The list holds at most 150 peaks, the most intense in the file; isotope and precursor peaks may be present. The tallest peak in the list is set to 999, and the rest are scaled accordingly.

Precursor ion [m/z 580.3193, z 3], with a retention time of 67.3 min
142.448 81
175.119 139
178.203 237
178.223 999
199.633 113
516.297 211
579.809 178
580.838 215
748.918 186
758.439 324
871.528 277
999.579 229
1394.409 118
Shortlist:
* QNPASK[GG]QIELDLLR (prob. 0.90)
Modifications: a diglycine remnant of ubiquitin on K6
Monoisotopic mass: 1737.9373 Da
Precursor mass error: -0.7 ppm
Share of listed intensity explained: 35%
Cleavages seen: 5 of 13
From protein: TBC1 domain family member 2B (TBC1D2B, Q9UPU7)
Taxon: Homo sapiens
Precursor neutral mass: 1737.936 Da
Residues whose order the peaks leave open: Q1-N2, P3-K6, E9-L13
Ions assigned: 758.439 y6+, 871.528 y7+, 999.579 y8+, 748.918 y12++, 175.119 y1+

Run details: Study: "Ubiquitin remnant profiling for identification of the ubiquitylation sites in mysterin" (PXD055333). The sample originates from Homo sapiens. Enzyme used for proteolysis: trypsin. For these measurements the instrument was Orbitrap Fusion Lumos and fragmentation was done by HCD.